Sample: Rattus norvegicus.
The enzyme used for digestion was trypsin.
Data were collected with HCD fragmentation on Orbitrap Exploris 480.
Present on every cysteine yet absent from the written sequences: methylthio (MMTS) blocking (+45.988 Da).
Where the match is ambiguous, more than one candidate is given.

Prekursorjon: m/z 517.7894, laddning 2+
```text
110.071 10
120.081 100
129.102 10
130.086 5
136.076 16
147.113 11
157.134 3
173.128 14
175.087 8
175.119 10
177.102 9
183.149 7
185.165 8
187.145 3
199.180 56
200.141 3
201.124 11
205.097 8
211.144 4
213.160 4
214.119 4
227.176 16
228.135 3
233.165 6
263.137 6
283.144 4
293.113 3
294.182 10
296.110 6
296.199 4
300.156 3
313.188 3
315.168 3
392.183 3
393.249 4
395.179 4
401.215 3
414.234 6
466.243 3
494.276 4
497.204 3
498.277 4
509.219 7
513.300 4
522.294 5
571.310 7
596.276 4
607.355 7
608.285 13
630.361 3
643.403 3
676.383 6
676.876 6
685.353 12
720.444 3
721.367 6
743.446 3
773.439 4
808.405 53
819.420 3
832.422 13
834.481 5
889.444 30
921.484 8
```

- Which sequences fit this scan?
  LLSIVNVCK
Match confidence: 99%

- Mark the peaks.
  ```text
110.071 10 n/a
120.081 100 n/a
129.102 10 y1-H2O
130.086 5 y1-NH3
136.076 16 n/a
147.113 11 y1
157.134 3 n/a
173.128 14 n/a
175.087 8 n/a
175.119 10 n/a
177.102 9 n/a
183.149 7 n/a
185.165 8 n/a
187.145 3 n/a
199.180 56 a2
200.141 3 n/a
201.124 11 n/a
205.097 8 n/a
211.144 4 n/a
213.160 4 n/a
214.119 4 n/a
227.176 16 b2
228.135 3 n/a
233.165 6 n/a
263.137 6 n/a
283.144 4 n/a
293.113 3 n/a
294.182 10 n/a
296.110 6 y2
296.199 4 b3-H2O
300.156 3 n/a
313.188 3 internal VNV
315.168 3 n/a
392.183 3 n/a
393.249 4 n/a
395.179 4 y3
401.215 3 n/a
414.234 6 internal SIVN
466.243 3 n/a
494.276 4 n/a
497.204 3 n/a
498.277 4 n/a
509.219 7 y4
513.300 4 n/a
522.294 5 n/a
571.310 7 n/a
596.276 4 n/a
607.355 7 n/a
608.285 13 y5
630.361 3 n/a
643.403 3 n/a
676.383 6 n/a
676.876 6 n/a
685.353 12 n/a
720.444 3 n/a
721.367 6 y6
743.446 3 n/a
773.439 4 n/a
808.405 53 y7
819.420 3 n/a
832.422 13 n/a
834.481 5 n/a
889.444 30 n/a
921.484 8 y8
```
Likely also present: FGFYEVFK [z=2] - 205.097 b2, 294.182 y2, 393.249 y3, 522.294 y4, 685.353 y5, 832.422 y6, 889.444 y7